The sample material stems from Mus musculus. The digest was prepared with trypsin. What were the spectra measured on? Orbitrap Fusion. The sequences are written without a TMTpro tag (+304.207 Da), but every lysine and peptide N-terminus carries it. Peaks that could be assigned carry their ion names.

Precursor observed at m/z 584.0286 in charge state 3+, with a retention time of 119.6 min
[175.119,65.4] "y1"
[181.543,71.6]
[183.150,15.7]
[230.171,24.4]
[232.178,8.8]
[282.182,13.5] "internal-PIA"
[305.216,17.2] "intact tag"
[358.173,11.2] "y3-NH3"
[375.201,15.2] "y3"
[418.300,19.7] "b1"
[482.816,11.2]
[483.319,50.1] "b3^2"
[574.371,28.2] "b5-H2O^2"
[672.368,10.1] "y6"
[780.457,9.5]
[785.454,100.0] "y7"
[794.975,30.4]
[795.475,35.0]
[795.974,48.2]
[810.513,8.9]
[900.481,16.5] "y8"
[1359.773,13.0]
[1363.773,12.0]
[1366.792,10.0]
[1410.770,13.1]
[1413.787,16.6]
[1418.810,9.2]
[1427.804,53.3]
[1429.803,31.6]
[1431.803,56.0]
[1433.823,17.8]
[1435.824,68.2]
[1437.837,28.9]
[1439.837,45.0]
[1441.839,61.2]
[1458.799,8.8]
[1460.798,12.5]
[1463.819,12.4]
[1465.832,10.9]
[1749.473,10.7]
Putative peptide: LKDLSPIAER, high
Modified residues: only the fixed ones
Calculated monoisotopic mass: 1749.0646 Da
Mass error: -0.3 ppm
Matched intensity: 32%
Cleavages seen: 6 of 9
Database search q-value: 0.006